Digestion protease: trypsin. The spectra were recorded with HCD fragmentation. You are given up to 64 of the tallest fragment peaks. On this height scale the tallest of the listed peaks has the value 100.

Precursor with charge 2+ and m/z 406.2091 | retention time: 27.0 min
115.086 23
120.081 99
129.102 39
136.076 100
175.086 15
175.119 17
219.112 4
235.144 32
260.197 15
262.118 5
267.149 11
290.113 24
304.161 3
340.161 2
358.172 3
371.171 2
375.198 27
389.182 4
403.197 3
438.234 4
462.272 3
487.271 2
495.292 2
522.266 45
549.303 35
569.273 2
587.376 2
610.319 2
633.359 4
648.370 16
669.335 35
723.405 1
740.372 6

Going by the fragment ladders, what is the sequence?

The neutral mass of the precursor (m/z 406.2091, 2+) is 810.404 Da.

The y series is read from the C-terminus and starts from water plus a proton (19.018):
y1 175.119: +156.101 = R
y2 304.161: +129.042 = E
y3 375.198: +71.037 = A
y4 522.266: +147.068 = F
y5 669.335: +147.069 = F
y6 740.372: +71.037 = A
Remaining mass between the last y ion and MH+: 71.04 = A

AAFFAER, calculated mass 810.402 Da, is the peptide that was matched.

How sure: very strong
Annotation: 175.119 y1 | 304.161 y2 | 375.198 y3 | 522.266 y4 | 669.335 y5 | 740.372 y6 | 358.172 y3-17 | 115.086 a2 | 219.112 int(AF) | 120.081 Imm-F